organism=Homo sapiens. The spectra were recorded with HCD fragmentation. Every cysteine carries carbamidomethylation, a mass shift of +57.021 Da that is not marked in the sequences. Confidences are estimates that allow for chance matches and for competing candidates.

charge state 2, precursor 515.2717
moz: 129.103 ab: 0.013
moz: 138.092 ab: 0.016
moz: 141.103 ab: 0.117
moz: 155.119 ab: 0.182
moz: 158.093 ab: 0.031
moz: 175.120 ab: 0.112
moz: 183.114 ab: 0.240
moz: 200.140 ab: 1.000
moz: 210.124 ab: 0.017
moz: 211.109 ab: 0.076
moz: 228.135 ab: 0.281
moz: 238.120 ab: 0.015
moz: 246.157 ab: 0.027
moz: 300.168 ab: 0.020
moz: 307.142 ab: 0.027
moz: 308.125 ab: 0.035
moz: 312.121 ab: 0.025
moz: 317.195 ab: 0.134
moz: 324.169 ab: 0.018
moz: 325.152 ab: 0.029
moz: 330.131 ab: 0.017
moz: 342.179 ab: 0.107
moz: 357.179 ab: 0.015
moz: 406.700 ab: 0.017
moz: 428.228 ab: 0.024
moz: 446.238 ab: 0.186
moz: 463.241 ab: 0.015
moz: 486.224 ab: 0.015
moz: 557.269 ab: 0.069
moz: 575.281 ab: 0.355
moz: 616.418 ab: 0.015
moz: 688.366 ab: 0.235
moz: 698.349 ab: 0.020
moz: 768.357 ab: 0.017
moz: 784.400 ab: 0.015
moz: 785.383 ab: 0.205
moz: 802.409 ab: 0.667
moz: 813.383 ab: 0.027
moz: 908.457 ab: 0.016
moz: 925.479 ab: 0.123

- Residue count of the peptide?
  Peptide length = 9 residues.

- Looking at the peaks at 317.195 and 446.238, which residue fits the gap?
  Measured gap 129.043 versus residue mass 129.043: a match to glutamate (E).

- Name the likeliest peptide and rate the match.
  NINIEEAAR
Estimated confidence: secure, 99%

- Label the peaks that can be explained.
  200.140 a2, 802.409 y7, 575.281 y5, 228.135 b2, 688.366 y6, 785.383 y7-NH3, 446.238 y4, 317.195 y3, 175.120 y1, 342.179 b3, 211.109 b2-NH3, 557.269 y5-H2O, 158.093 y1-NH3, 325.152 b3-NH3, 246.157 y2, 312.121 EEA-H2O internal, 428.228 y4-H2O, 300.168 y3-NH3, 324.169 b3-H2O, 210.124 b2-H2O, 330.131 EEA internal, 486.224 NIEE internal, 357.179 NIE internal, 784.400 y7-H2O

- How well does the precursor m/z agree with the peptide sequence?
  Calculation gives m/z 515.2698, hence an error of +3.7 ppm.